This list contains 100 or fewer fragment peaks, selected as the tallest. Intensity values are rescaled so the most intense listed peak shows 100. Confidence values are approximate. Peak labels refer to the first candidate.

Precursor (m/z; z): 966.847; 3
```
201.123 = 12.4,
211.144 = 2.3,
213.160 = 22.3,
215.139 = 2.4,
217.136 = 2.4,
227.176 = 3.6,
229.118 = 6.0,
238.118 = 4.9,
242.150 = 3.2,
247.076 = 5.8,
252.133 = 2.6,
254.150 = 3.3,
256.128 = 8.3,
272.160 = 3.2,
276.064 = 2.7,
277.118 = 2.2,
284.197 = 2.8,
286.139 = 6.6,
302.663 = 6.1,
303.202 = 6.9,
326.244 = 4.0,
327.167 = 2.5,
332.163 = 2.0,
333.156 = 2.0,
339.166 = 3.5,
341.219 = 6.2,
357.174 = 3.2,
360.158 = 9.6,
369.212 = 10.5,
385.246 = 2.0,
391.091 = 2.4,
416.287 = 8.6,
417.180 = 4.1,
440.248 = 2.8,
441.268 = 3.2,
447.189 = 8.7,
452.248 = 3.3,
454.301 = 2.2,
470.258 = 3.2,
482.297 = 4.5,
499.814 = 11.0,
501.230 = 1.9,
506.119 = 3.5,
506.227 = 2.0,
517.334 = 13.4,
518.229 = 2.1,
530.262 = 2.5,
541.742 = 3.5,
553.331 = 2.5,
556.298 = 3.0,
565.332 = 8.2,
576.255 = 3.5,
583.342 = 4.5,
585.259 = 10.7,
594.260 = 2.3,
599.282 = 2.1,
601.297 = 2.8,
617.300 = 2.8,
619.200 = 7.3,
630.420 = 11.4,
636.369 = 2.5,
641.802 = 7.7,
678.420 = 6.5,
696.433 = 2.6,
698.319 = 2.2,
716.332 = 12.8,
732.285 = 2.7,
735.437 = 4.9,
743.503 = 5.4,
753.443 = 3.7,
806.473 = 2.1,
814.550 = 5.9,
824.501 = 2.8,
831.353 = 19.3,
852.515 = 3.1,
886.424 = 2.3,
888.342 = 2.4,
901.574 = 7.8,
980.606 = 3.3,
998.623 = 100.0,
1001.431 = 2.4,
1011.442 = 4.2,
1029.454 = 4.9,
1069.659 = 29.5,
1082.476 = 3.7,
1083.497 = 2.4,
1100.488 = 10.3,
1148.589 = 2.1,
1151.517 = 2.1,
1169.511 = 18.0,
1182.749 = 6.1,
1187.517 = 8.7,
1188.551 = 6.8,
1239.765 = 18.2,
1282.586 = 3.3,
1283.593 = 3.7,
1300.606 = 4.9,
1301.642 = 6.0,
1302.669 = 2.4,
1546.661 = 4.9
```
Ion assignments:
303.202: y3
416.287: y4
517.334: y5
630.420: y6
743.503: y7
901.574: y9
998.623: y10
499.814: y10++
1069.659: y11
1182.749: y12
1239.765: y13
213.160: b2
326.244: b3
441.268: b4
556.298: b5
716.332: b6
831.353: b7
1029.454: b9
1100.488: b10
1187.517: b11
1300.606: b12
1546.661: b14
980.606: y10-H2O
698.319: b6-H2O
1011.442: b9-H2O
1082.476: b10-H2O
1169.511: b11-H2O
1282.586: b12-H2O
201.123: internal SL
215.139: internal LT
227.176: internal LL
229.118: internal LD
238.118: internal APS-H2O
242.150: internal GLA
247.076: internal MD
254.150: internal ASL-H2O
256.128: internal APS
272.160: internal ASL
276.064: internal DC[Carbamidomethyl]
284.197: internal LGL
286.139: internal DLG
327.167: internal APSA
332.163: internal SLM
357.174: internal PTAS
360.158: internal LMD
369.212: internal LAPS
385.246: internal SAIL
391.091: internal DDC[Carbamidomethyl]
417.180: internal MDLG
447.189: internal SLMD
470.258: internal PTASL
482.297: internal PSAIL
506.119: internal DDC[Carbamidomethyl]D
583.342: internal PSAILT
601.297: internal PTASLM
1283.593: b12-H2O isotope
ID: VLLDDC[Carbamidomethyl]DPTASLMDLGLAPSAILTLGVK
Match confidence: firm, 99%
Not ruled out: none close
Formula: C127H216N30O42S2
Monoisotopic mass: 2897.5130 Da
Matched intensity: 75%
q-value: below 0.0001
From protein: UbxPUB domain containing protein (EmuJ_000221200, A0A087W1E0)
Position in protein: 424-451
Protein's organism: Echinococcus multilocularis
Measured neutral mass: 2897.519 Da

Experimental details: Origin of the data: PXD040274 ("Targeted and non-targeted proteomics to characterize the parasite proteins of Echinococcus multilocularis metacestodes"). The sample was prepared from Echinococcus multilocularis. The sample: material: metacestode vesicle tissue; method: nanoLC C18, Q Exactive, data-dependent label-free. The digesting enzyme was trypsin. Fragmentation method: HCD.